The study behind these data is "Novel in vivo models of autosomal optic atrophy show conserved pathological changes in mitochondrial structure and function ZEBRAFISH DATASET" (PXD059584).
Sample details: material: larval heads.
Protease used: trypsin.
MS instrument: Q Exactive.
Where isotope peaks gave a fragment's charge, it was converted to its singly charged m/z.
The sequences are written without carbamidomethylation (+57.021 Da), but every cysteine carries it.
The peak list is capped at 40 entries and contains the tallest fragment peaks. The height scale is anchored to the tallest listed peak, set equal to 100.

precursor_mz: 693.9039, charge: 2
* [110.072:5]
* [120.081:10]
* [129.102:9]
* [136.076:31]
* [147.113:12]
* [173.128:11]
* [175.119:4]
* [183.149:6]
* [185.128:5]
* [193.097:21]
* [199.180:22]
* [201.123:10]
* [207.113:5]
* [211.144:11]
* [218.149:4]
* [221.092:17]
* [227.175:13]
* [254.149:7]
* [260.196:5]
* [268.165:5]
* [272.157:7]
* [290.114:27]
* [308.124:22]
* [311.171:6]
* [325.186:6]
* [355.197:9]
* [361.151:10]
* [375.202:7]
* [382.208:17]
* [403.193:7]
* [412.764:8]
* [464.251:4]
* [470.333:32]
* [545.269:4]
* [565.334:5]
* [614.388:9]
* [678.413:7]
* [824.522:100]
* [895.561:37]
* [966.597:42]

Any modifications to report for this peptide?
No, none.

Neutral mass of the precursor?
A neutral mass of 1385.793 Da follows from (m/z − 1.00728) × 2.

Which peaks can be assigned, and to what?
147.113 y(1) +K | 260.196 y(2) +I | 470.333 y(4) +PL | 614.388 y(6) +GS | 824.522 y(8) +PL | 412.764 y(8)++ | 895.561 y(9) +A | 966.597 y(10) +A | 221.092 b(2) +GY | 308.124 b(3) +S | 129.102 y(1)-H2O | 290.114 b(3)-H2O | 403.193 b(4)-H2O | 545.269 b(6)-H2O | 193.097 a(2) | 173.128 SI-CO internal | 183.149 PL-CO internal | 185.128 IA internal | 199.180 LI-CO internal | 201.123 SI internal | 211.144 PL internal | 227.175 LI internal | 268.165 PLG internal | 355.197 PLGS internal | 565.334 PLGSPL internal | 136.076 immonium Y

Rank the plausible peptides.
1. GYSIAAPLGSPLIK (confidence 0.99)

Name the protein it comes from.
Glutamate receptor (si:ch211-251b21.1, B8JLR6), residues 338 to 351.

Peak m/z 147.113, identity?
m/z 147.113 is labelled y(1), which refers to the last residue (K), charge 1+.